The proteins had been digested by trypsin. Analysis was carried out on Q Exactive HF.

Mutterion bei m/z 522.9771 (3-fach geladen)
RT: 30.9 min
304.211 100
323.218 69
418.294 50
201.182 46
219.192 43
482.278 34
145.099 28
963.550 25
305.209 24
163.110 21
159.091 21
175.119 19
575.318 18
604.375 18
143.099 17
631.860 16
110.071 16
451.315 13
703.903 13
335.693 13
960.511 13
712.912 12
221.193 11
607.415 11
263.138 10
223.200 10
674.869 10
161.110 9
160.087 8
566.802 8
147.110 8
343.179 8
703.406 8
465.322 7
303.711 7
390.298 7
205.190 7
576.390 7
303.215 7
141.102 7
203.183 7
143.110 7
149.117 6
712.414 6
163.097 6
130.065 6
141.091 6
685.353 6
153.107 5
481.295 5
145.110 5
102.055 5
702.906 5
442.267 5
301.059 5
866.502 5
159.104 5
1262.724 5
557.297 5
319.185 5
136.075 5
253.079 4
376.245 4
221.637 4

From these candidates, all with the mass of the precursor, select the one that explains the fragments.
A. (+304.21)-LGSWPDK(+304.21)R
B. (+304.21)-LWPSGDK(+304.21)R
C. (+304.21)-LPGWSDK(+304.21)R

Choose B, (+304.21)-LWPSGDK(+304.21)R.

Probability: 0.95
Marked peaks:
  304.211 y(2)++
  418.294 b(1)
  482.278 y(6)++
  963.550 y(6)
  305.209 intact tag
  159.091 W immonium
  175.119 y(1)
  575.318 y(7)++
  604.375 b(2)
  960.511 b(6)
  607.415 y(2)
  566.802 y(7)-NH3++
  390.298 a(1)
  576.390 a(2)
  866.502 y(5)